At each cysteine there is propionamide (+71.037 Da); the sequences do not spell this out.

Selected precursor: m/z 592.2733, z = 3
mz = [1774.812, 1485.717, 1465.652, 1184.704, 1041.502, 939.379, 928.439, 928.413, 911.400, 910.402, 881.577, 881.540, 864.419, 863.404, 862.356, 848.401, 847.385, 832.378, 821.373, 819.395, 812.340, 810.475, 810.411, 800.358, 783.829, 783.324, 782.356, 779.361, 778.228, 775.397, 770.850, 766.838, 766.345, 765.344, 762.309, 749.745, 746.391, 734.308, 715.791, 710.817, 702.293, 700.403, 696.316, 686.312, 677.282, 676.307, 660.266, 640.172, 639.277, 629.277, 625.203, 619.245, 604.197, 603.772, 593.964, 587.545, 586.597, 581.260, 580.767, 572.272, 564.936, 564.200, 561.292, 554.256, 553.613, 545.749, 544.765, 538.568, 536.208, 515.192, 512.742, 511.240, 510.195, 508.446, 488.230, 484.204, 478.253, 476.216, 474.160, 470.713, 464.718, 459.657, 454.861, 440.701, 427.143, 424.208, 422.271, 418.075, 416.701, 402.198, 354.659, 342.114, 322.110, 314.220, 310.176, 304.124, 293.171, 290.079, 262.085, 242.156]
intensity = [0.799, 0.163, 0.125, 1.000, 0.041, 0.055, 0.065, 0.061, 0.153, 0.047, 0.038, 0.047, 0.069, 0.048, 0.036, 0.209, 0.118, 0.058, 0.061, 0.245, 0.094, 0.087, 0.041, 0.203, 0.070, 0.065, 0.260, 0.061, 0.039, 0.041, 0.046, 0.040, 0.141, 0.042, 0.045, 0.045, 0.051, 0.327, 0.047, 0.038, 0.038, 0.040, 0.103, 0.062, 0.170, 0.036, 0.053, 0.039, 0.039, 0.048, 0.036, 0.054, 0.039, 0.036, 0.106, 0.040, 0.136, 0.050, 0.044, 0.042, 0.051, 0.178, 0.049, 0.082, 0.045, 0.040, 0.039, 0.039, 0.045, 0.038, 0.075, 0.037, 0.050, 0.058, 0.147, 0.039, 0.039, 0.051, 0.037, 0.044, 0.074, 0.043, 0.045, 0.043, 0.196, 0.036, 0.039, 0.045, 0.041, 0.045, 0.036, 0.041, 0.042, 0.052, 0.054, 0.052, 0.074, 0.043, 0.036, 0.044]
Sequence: DCHHLGIQNNFDYK
Reliability: 99%
PTMs: only the fixed ones; Calculated mass: 1773.7893 Da; Bond coverage: 10 of 13; From protein: Deoxynucleoside triphosphate triphosphohydrolase SAMHD1 (SAMHD1, Q9Y3Z3); Residues: 319-332; Organism: Homo sapiens; Observed mass: 1773.798 Da; Order not shown by the fragments: D1-C2, F11-D12, Y13-K14
Marked peaks: {"y2": 310.176, "y4": 572.272, "y5": 686.312, "y6": 800.358, "y7": 928.413, "y7++": 464.718, "y8": 1041.502, "y12": 1485.717, "b2": 290.079, "b3": 427.143, "b4": 564.200, "b5": 677.282, "b6": 734.308, "b7": 847.385, "b8++": 488.230, "b12": 1465.652, "y4-H2O": 554.256, "y6-H2O": 782.356, "y6-NH3": 783.324, "y7-H2O": 910.402, "y7-NH3": 911.400, "y8-NH3++": 512.742, "y13-H2O++": 821.373, "a2": 262.085, "a4": 536.208, "a7": 819.395, "prec-NH3+++": 586.597}

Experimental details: Taxonomy: Homo sapiens. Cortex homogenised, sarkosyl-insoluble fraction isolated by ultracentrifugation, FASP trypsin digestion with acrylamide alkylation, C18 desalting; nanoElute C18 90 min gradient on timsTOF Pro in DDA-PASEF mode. Sample details: material: cerebral cortex; clinical group: chronic traumatic encephalopathy; extract: sarkosyl-insoluble fraction. Digested with trypsin. Mass spectrometer used: timsTOF Pro.